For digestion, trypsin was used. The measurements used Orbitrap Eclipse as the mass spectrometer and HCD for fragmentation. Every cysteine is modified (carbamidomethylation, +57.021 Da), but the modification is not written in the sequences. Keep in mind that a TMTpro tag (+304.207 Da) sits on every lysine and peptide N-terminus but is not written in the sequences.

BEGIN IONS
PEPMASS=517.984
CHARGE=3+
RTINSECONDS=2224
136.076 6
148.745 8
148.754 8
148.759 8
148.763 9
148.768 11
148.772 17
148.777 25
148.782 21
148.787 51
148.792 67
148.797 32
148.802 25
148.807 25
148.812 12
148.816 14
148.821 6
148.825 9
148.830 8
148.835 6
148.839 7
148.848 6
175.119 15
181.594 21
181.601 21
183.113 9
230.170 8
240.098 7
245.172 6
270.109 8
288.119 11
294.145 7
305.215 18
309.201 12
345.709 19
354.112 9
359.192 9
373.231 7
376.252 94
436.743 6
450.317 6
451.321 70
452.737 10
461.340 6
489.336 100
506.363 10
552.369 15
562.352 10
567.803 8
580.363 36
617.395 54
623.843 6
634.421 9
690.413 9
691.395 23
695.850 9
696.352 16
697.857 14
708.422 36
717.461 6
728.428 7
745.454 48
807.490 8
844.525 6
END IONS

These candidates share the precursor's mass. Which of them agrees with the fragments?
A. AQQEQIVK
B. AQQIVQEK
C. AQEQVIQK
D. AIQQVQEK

D fits best. Number of matched b and y ions: 2 for A, 7 for B, 2 for C and 9 for D.

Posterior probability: 0.99
Interpreted peaks:
y1+: 451.32
y2+: 580.36
y3+: 708.42
y4+: 807.49
b1+: 376.25
b2+: 489.34
b3+: 617.40
b4+: 745.45
b5+: 844.53
y2-H2O+: 562.35
y3-H2O+: 690.41
y3-NH3+: 691.40
y3-H2O++: 345.71
b4-NH3+: 728.43
a2+: 461.34
a4+: 717.46
intact tag: 305.22